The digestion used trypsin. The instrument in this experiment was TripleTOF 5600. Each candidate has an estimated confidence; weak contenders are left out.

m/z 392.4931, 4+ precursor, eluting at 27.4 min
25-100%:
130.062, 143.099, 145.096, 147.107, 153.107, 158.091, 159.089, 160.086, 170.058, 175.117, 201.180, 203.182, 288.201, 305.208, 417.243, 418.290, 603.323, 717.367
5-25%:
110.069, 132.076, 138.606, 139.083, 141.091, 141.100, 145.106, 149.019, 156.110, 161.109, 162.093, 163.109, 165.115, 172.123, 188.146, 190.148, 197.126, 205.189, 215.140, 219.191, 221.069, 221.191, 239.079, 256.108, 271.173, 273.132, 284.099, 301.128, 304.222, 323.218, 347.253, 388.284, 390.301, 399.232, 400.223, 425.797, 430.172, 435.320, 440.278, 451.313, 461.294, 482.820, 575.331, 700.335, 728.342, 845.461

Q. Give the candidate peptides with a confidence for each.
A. (itraq8)-LK(itraq8)NWEIR (confidence 0.99)

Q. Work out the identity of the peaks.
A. 158.09 -> y1-NH3 | 159.09 -> immonium W | 175.12 -> y1 | 271.17 -> y2-NH3 | 288.20 -> y2 | 305.21 -> whole tag | 390.30 -> a1 | 399.23 -> y3-H2O | 400.22 -> y3-NH3 | 417.24 -> y3 | 418.29 -> b1 | 425.80 -> b2(2+) | 430.17 -> internal NWE | 482.82 -> b3(2+) | 575.33 -> y6(2+) | 603.32 -> y4 | 700.34 -> y5-NH3 | 717.37 -> y5

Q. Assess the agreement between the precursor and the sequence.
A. By calculation the m/z is 392.4949, which means an error of -4.5 ppm.

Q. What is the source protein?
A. RNA-binding protein 25 (Rbm25, B2RY56), residues 456 to 462.